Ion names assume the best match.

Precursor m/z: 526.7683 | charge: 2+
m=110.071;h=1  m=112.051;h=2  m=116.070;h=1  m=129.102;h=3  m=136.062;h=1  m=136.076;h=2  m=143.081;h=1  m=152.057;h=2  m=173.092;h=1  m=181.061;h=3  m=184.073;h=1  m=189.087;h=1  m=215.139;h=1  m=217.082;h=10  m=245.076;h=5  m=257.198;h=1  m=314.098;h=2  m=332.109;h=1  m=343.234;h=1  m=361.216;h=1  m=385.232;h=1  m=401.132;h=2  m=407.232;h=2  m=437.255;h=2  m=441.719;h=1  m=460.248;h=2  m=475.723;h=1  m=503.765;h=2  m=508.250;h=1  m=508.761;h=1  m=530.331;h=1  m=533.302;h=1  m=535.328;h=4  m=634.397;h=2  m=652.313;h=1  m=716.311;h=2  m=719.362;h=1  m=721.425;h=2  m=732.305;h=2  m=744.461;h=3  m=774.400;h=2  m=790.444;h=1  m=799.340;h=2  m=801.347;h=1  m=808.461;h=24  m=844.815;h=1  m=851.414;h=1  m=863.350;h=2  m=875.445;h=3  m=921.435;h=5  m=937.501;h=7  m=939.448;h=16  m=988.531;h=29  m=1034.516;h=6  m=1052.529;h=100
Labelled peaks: {"y3": 407.23, "y4": 535.33, "y5": 634.40, "y6": 721.43, "y6²⁺": 361.22, "y7": 808.46, "y8": 937.50, "b2": 245.08, "b3": 332.11, "b7": 774.40, "b8": 921.44, "y2-CH4SO": 215.14, "y3-CH4SO": 343.23, "y7-CH4SO": 744.46, "y7-H2O": 790.44, "y8-H2O²⁺": 460.25, "b3-H2O": 314.10, "b4-H2O": 401.13, "a2": 217.08, "parent": 1052.53}
Top candidate: DESSVKKM(ox)I
Probability correct: 99%
Modifications: oxidation on M8
Formula: C43H77N11O17S
Theoretical neutral mass: 1051.5220 Da
Precursor mass error: +0.1 ppm
Cleavages seen: 8 of 8
Source protein: Beta-catenin-like protein 1 (CTNNBL1, Q8WYA6)
Location: 78-86

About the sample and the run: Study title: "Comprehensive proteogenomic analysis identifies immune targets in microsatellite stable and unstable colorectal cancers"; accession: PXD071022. Sample: Homo sapiens. Sample conditions: material: primary tumor tissue (sigmoid colon); clinical group: colon adenocarcinoma; extract: HLA class I peptides (W6/32 immunoprecipitation). No enzymatic digestion preceded the measurement of these peptides. Note that the instrument was Orbitrap Ascend.